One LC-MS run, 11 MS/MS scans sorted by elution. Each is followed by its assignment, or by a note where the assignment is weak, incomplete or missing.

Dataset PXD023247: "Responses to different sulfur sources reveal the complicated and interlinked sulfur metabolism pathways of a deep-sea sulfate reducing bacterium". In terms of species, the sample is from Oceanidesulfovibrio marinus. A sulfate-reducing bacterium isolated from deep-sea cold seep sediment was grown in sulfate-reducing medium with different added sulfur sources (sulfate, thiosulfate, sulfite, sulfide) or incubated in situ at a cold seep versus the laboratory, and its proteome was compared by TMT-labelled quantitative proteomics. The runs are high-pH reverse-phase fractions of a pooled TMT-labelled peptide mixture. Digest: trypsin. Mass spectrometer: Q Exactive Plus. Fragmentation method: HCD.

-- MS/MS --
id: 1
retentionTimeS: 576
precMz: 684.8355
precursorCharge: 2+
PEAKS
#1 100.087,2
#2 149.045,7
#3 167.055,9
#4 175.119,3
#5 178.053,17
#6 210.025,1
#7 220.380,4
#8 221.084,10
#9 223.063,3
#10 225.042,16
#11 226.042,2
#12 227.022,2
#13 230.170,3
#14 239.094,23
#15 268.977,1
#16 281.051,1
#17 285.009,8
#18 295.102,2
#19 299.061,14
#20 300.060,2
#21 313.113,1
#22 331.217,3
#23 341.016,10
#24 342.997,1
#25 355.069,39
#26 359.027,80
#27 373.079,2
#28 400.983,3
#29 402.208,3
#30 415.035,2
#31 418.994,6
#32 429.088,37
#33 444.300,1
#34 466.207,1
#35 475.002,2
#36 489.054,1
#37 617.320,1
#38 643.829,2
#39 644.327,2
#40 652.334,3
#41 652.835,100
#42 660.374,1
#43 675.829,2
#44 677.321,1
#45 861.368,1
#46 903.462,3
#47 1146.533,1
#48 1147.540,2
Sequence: [TMT6plex]-TISENESGM[Oxidation]R, probability 0.65 or another sequence or form, probability 0.35
Identified fragments:
y1 175.12
y4 466.21
b1 331.22
b2 444.30
b4 660.37
b6 903.46
y4-CH4SO 402.21
y8-CH4SO 861.37
prec-CH4SO++ 652.84
prec-H2O++ 675.83
tag ion 230.17

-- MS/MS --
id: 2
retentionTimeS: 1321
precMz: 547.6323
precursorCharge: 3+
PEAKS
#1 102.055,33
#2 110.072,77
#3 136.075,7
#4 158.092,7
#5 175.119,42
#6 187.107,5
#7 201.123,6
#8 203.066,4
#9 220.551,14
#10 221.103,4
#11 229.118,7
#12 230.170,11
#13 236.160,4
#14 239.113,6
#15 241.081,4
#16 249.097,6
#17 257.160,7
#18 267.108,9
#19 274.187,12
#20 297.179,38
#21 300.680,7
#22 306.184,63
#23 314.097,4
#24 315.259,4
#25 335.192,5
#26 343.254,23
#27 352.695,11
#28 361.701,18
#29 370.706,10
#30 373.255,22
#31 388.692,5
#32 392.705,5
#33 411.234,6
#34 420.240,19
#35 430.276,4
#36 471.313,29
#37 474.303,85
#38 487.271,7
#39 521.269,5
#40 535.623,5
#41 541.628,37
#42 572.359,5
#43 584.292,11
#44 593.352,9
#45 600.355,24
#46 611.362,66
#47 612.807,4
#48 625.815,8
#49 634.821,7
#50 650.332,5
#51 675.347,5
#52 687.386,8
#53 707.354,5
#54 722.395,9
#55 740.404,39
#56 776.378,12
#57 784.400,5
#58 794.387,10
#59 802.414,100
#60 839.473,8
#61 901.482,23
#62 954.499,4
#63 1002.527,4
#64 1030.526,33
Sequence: [TMT6plex]-IQESDVEHTVVR, probability 0.99
Identified fragments:
y1 175.12
y2 274.19
y3 373.26
y4 474.30
y5 611.36
y5++ 306.18
y6 740.40
y6++ 370.71
y7 839.47
y7++ 420.24
y8 954.50
y9++ 521.27
b1 343.25
b2 471.31
b3 600.36
b4 687.39
b5 802.41
b6 901.48
b7 1030.53
b8++ 584.29
b9++ 634.82
y1-NH3 158.09
y2-NH3 257.16
y5-H2O 593.35
y5-H2O++ 297.18
y6-H2O 722.40
y6-H2O++ 361.70
y7-H2O++ 411.23
b5-H2O 784.40
b9-H2O++ 625.82
b10-H2O++ 675.35
a1 315.26
a3 572.36
a7 1002.53
prec-H2O+++ 541.63
internal-TV 201.12
internal-SD 203.07
internal-HT-H2O 221.10
internal-VE 229.12
internal-HT 239.11
internal-EH-H2O 249.10
internal-EH 267.11
Imm-E 102.06
Imm-H 110.07
tag ion 230.17

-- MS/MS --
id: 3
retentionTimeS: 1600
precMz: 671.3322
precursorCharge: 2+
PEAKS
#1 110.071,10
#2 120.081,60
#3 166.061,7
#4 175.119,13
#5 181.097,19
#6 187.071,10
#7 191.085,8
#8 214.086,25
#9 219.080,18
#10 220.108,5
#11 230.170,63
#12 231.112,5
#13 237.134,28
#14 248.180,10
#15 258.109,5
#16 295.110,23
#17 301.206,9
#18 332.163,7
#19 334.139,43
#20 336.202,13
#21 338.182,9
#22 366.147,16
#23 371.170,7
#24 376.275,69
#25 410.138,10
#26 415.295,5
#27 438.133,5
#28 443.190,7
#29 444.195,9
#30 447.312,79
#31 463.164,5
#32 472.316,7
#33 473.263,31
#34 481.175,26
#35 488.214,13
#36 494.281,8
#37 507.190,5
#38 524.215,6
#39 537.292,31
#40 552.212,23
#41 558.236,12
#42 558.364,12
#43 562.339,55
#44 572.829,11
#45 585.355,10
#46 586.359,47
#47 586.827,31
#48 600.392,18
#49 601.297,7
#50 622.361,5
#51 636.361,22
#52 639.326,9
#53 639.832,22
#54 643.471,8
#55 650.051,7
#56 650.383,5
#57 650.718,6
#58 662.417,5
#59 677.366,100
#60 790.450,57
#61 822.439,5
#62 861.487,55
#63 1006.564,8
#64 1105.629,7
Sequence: ADFM[Oxidation]ALDDAK[TMT6plex], probability 0.99
Identified fragments:
y1 376.28
y2 447.31
y3 562.34
y4 677.37
y5 790.45
y6 861.49
b2 187.07
b3 334.14
b4 481.18
b5 552.21
b4-H2O 463.16
b5-CH4SO 488.21
b6-CH4SO 601.30
a5 524.22
internal-M[Oxidation]A-CO 191.09
internal-M[Oxidation]A 219.08
internal-FM[Oxidation] 295.11
internal-M[Oxidation]AL 332.16
internal-FM[Oxidation]A 366.15
internal-DFM[Oxidation] 410.14
Imm-F 120.08
tag ion 230.17

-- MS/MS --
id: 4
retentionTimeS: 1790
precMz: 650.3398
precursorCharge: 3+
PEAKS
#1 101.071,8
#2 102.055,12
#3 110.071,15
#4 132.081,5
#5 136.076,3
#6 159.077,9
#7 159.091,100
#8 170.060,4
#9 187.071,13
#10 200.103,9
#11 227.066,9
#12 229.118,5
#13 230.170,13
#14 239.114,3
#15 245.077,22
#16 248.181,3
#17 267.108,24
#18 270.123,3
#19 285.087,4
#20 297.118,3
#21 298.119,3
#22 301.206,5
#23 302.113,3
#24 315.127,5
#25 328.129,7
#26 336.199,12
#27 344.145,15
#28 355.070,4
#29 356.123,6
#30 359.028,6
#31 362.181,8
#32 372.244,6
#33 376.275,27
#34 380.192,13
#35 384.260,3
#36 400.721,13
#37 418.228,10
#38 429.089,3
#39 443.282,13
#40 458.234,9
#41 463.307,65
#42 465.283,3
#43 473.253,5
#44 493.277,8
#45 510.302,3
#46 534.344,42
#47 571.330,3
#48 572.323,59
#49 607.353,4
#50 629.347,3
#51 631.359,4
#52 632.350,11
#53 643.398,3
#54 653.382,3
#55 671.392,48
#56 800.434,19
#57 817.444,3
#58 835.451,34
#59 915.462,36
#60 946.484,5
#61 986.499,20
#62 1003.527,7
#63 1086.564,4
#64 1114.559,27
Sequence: [TMT6plex]-AAAEVEDAQWN[Deamidated]ASK[TMT6plex], probability 0.90
Identified fragments:
y1 376.28
y2 463.31
y3 534.34
y5 835.45
y5++ 418.23
b1 301.21
b2 372.24
b3 443.28
b4 572.32
b5 671.39
b6 800.43
b7 915.46
b8 986.50
b9 1114.56
y4-H2O 631.36
y4-NH3 632.35
y5-H2O 817.44
y6-NH3 946.48
y6-H2O++ 473.25
b5-H2O 653.38
a5 643.40
a9 1086.56
internal-AS 159.08
internal-DA 187.07
internal-AQ 200.10
internal-ED-H2O 227.07
internal-EV 229.12
internal-ED 245.08
internal-WN[Deamidated] 302.11
internal-DAQ 315.13
internal-VED 344.15
Imm-Q 101.07
Imm-E 102.06
Imm-W 159.09
tag ion 230.17

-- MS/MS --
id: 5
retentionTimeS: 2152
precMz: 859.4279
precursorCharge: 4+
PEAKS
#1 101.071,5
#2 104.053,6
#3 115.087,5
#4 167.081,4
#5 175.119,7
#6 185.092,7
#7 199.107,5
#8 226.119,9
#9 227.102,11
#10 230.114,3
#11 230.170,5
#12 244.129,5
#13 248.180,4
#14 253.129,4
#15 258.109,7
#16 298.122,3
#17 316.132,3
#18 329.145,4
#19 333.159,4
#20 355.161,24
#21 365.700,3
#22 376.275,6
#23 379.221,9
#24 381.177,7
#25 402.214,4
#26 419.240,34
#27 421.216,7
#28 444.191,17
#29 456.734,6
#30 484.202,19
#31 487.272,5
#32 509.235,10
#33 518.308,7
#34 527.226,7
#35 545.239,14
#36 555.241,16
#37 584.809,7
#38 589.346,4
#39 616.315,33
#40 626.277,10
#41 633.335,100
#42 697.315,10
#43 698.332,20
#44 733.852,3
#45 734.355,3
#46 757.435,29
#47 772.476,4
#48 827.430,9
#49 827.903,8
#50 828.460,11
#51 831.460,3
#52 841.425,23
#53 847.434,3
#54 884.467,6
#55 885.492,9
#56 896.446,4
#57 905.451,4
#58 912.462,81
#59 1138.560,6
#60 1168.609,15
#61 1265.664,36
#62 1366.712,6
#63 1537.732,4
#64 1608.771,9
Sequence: [TMT6plex]-QEEPQAPEQEAAAPSM[Oxidation]QTPPGEQPAAVPFR at M+1, probability 0.85 or another sequence or form, probability 0.15
Identified fragments:
y1 175.12
y3 419.24
y4 518.31
y5 589.35
y7 757.44
y7++ 379.22
y8 885.49
y11 1168.61
y11++ 584.81
y12 1265.66
y12++ 633.34
y13 1366.71
b2 487.27
b3 616.32
b5 841.43
b6 912.46
b8 1138.56
b12 1537.73
b13 1608.77
y3-NH3 402.21
a6 884.47
internal-PS-H2O 167.08
internal-PS 185.09
internal-TP 199.11
internal-PQ 226.12
internal-EP 227.10
internal-QT 230.11
internal-EQ 258.11
internal-QEA 329.15
internal-EPQ 355.16
internal-PPGE 381.18
internal-EEPQ 484.20
internal-PPGEQ 509.24
internal-PEQEA 555.24
internal-PEQEAA 626.28
Imm-Q 101.07
Imm-M 104.05
tag ion 230.17

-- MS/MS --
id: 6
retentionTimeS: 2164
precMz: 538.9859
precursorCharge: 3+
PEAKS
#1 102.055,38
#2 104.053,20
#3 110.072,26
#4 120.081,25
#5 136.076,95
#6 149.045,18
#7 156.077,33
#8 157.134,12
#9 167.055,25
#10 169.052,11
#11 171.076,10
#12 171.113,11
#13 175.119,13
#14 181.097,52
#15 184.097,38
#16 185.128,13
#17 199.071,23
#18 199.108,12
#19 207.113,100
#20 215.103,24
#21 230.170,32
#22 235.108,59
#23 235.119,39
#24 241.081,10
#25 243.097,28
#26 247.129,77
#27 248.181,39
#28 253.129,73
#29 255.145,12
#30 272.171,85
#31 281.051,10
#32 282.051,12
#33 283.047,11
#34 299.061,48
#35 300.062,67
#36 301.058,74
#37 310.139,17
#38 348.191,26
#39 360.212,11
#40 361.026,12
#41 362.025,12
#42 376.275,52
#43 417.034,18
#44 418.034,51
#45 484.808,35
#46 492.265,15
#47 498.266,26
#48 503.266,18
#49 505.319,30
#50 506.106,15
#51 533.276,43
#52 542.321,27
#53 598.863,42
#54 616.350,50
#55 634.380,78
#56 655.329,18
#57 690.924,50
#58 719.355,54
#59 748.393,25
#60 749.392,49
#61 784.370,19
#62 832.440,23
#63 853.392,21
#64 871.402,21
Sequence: AYLALDLK[TMT6plex]PEPR, probability 0.99
Identified fragments:
y1 175.12
y2 272.17
y4 498.27
y6++ 484.81
y7++ 542.32
y8++ 598.86
y9++ 634.38
y10++ 690.92
b2 235.11
b3 348.19
y2-NH3 255.15
a2 207.11
Imm-E 102.06
Imm-Y 136.08
tag ion 230.17

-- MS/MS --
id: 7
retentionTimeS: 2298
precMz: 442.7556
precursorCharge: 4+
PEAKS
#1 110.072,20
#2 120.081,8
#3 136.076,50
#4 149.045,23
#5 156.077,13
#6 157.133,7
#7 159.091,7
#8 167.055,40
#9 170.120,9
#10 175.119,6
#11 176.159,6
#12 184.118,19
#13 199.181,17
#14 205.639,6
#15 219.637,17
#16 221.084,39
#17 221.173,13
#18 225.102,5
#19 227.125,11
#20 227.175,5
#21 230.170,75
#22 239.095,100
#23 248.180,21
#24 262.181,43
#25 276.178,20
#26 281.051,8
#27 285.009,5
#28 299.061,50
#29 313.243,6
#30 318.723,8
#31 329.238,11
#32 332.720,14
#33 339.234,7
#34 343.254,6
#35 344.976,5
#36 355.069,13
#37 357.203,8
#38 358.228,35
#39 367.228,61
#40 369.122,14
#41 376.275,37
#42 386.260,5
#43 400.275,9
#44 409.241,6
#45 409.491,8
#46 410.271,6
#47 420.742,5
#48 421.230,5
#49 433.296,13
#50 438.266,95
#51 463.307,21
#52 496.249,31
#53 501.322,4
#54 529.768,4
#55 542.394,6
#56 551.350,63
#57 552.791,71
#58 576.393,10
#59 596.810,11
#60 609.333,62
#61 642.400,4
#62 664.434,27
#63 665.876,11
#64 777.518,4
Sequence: [TMT6plex]-HALIIYDDLSK[TMT6plex] with a sodium ion in place of a proton (+21.982 Da); the site is not settled, probability 0.90
Identified fragments:
y1 376.28
y2 463.31
y3 576.39
y4++ 357.20
y6++ 496.25
y7++ 552.79
y8++ 609.33
y9++ 665.88
b1 367.23
b1++ 184.12
b2 438.27
b2++ 219.64
b3 551.35
b3++ 276.18
b4 664.43
b4++ 332.72
b5 777.52
b8++ 596.81
a1 339.23
a2 410.27
internal-LI-CO 199.18
internal-LI 227.18
Imm-H 110.07
Imm-Y 136.08
tag ion 230.17

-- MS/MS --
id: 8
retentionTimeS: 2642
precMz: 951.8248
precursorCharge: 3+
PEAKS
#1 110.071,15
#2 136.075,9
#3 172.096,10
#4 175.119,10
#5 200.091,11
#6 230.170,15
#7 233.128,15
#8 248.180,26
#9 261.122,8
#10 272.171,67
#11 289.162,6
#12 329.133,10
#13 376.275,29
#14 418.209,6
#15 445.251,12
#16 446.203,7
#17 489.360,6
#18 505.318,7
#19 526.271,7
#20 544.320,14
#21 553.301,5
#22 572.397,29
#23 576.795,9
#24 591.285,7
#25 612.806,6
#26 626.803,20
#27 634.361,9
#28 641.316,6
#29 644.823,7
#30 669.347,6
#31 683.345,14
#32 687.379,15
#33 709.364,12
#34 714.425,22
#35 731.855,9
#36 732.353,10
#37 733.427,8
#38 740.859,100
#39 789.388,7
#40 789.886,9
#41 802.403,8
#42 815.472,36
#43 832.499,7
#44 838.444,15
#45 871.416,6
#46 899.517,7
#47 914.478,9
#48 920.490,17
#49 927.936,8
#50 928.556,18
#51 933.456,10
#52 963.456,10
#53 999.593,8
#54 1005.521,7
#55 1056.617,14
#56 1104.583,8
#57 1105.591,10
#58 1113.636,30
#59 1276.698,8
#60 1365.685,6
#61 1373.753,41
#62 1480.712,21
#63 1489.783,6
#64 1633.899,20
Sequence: [TMT6plex]-NSPSQYVVSGEAEAVDAM[Oxidation]AQPVK[TMT6plex] at M+2, probability 0.35 or another sequence or form, probability 0.65
Identified fragments:
y1 376.28
y3 572.40
y13++ 802.40
b7 1005.52
b8 1104.58
Imm-Y 136.08
tag ion 230.17
b8 iso1 1105.59

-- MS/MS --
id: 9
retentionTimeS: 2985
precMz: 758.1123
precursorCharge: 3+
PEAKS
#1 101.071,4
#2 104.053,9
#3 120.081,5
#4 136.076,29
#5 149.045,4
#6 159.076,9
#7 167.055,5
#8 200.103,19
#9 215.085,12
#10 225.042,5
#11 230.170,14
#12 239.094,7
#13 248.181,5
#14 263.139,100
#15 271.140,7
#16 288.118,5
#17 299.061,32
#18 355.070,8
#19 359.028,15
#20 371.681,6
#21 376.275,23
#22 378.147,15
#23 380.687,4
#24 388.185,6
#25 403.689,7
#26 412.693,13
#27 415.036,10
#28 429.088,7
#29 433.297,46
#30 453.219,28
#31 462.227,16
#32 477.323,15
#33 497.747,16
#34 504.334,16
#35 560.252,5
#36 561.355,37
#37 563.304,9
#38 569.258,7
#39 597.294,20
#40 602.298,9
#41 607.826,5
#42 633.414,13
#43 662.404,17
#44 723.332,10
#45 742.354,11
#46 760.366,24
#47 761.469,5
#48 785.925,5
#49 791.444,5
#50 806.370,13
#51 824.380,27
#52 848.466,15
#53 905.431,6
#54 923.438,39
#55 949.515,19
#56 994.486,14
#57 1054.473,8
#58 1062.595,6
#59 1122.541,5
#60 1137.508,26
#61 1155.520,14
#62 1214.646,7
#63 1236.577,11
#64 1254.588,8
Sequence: [TMT6plex]-VILEN[Deamidated]ADTGAILAQGVTK[TMT6plex], probability 0.40 or another sequence or form, probability 0.60
Identified fragments:
y1 376.28
y2 477.32
y4 633.41
y5 761.47
b10 1214.65
Imm-Q 101.07
tag ion 230.17

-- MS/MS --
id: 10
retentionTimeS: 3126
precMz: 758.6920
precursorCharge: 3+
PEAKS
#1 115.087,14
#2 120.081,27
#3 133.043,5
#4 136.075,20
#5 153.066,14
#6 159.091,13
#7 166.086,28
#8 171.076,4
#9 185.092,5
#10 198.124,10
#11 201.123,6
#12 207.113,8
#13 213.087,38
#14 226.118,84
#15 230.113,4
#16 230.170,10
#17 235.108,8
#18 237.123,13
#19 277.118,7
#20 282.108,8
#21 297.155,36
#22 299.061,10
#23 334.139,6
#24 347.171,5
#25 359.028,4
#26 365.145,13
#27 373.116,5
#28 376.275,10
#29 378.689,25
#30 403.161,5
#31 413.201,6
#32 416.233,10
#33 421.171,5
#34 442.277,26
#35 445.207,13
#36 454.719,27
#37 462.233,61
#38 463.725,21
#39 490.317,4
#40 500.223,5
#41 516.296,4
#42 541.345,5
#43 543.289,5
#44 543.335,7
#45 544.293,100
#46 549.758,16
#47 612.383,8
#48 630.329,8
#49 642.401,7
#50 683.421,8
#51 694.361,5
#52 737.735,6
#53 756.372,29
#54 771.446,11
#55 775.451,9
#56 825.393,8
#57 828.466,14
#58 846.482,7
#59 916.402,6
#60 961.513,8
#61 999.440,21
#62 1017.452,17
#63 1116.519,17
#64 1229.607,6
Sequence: [TMT6plex]-DAQPDC[Carbamidomethyl]TVISFEGYPQAF, probability 0.99
Identified fragments:
y1 166.09
y2 237.12
y4 462.23
b2 416.23
b3 544.29
b5 756.37
b6 916.40
b7 1017.45
b8 1116.52
b9 1229.61
y3-H2O 347.17
y4-NH3 445.21
b7-H2O 999.44
a3 516.30
internal-AQP 297.16
internal-FEG 334.14
internal-PDC[Carbamidomethyl] 373.12
internal-SFEG 421.17
Imm-F 120.08
Imm-C(cam) 133.04
Imm-Y 136.08
tag ion 230.17

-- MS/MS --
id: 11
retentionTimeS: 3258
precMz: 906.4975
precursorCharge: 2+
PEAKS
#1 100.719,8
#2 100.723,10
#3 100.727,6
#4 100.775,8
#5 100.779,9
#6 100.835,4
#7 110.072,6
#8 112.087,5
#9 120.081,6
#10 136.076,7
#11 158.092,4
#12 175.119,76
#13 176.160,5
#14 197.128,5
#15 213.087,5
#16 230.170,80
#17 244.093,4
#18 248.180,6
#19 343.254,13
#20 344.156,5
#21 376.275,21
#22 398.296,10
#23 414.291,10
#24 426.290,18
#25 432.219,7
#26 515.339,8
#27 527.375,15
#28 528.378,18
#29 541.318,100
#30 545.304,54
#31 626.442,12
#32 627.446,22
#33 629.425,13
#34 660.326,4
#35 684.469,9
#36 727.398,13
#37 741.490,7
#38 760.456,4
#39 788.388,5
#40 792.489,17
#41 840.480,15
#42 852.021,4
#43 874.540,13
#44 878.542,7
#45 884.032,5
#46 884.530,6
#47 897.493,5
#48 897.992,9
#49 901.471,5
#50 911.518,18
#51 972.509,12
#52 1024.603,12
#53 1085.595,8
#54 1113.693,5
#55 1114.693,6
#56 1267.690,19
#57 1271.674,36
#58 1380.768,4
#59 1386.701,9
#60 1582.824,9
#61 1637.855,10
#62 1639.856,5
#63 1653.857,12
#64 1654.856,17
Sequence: [TMT6plex]-PVDWLAIQDIAADR, probability 0.99
Identified fragments:
y1 175.12
y4 432.22
y5 545.30
y6 660.33
y7 788.39
y8 901.47
y9 972.51
y10 1085.60
y11 1271.67
y12 1386.70
b2 426.29
b3 541.32
b4 727.40
b5 840.48
b6 911.52
b7 1024.60
b9 1267.69
b10 1380.77
y1-NH3 158.09
y3-NH3 344.16
a2 398.30
prec-H2O++ 897.49
internal-QD 244.09
Imm-R-NH3 112.09
tag ion 230.17
prec-H2O++ iso1 897.99